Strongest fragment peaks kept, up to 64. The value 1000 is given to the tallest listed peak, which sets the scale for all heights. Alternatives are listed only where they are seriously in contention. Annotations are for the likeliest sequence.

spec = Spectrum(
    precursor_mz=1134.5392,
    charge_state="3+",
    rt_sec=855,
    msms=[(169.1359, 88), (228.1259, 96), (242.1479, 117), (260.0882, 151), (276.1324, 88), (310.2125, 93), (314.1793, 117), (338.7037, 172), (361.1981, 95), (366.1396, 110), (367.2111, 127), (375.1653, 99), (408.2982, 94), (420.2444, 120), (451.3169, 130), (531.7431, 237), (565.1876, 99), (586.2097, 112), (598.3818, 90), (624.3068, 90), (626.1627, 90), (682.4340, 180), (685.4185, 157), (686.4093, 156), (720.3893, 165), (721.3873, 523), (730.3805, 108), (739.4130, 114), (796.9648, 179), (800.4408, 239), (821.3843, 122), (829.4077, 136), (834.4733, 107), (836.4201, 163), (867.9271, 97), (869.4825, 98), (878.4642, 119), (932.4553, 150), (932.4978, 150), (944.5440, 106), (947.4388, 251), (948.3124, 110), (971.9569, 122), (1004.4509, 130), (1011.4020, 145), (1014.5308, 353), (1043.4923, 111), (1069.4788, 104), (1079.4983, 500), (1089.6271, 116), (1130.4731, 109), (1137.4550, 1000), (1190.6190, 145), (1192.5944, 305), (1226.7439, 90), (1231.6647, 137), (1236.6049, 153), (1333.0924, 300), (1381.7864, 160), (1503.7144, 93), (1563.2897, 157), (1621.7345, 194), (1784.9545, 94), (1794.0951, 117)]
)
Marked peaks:
| m/z | ion |
|---|---|
| 451.3169 | y1 |
| 598.3818 | y2 |
| 685.4185 | y3 |
| 800.4408 | y4 |
| 1190.6190 | y7 |
| 721.3873 | b4 |
| 1079.4983 | b7 |
| 1192.5944 | b8 |
| 1503.7144 | y10-NH3 |
| 947.4388 | b6-NH3 |
| 260.0882 | int. SDG |
Suggested sequence: (+304.21)-ADMVNEDLLSDGTSENESGFWDSFK(+304.21) 90%
Mods: a TMTpro tag on the N-terminus and a TMTpro tag on K25; Precursor mass error: +1.6 ppm; Intensity explained: 25%; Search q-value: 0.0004; Protein's organism: Homo sapiens; Observed mass: 3400.596 Da; Stretches of unproven order: A1-V4, N5-D7, L9-S18, G19-W21

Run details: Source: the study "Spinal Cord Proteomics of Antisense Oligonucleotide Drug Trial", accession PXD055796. The sample was sourced from Homo sapiens. The sample: run type: fraction series; material: spinal cord tissue; extract: high-pH reversed-phase peptide fraction; fraction: 57. Proteins were digested with trypsin. The instrument was Orbitrap Astral, and the fragmentation method was HCD.